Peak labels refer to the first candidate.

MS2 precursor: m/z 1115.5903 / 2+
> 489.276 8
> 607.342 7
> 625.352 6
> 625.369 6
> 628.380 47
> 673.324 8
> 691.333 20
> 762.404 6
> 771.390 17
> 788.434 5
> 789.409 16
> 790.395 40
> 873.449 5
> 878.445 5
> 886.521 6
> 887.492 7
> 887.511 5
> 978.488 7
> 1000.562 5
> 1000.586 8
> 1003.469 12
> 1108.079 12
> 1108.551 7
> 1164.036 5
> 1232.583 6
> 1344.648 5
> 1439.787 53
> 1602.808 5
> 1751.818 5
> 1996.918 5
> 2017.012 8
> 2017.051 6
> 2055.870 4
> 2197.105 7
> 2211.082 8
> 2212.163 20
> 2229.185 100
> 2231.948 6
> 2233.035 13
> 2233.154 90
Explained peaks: 628.380: y6, 1439.787: y14, 2017.012: y19, 691.333: b6, 790.395: b7 +V, 673.324: b6-H2O, 762.404: a7, 2229.185: parent
Candidate: LVSEFDVPLNTAN[+0.9840]SIPVVTGR at M+1 - outside chance, 25%; or LVSEFDVPLN[+0.9840]TANSIPVVTGR at M+1 - outside chance, 20%
Measured neutral mass: 2229.166 Da (M+1 peak)

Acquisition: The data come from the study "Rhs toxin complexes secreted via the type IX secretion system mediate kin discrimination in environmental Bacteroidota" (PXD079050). The sample originates from Chryseobacterium nematophagum. Sample conditions: material: culture supernatant (secreted proteins); genotype: wild type; time: overnight culture; extract: TCA precipitation. The protease here was trypsin. Tandem mass spectra were obtained on timsTOF HT.